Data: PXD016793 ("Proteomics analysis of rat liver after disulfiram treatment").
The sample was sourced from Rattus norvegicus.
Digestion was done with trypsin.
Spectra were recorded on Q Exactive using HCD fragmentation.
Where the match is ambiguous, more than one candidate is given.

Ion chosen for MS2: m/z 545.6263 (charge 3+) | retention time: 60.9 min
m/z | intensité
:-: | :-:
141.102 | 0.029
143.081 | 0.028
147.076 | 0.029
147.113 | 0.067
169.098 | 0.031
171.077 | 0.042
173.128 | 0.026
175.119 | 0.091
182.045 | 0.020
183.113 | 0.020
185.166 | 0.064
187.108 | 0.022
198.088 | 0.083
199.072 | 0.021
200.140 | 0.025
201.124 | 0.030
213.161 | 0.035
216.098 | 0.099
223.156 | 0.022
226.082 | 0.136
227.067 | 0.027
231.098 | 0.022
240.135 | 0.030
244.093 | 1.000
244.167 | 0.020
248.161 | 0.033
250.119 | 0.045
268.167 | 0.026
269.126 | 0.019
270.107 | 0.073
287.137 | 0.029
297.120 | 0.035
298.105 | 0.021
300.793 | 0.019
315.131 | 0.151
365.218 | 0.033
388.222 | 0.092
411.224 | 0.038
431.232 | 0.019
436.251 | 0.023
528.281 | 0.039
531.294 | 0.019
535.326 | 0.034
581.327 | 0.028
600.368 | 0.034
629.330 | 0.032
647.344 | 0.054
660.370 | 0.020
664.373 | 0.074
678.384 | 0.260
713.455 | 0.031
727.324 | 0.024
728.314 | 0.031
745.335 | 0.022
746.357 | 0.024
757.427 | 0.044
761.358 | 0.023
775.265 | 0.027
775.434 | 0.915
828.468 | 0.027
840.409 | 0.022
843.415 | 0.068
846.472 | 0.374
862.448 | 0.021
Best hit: none found
Neutral mass: 1633.857 Da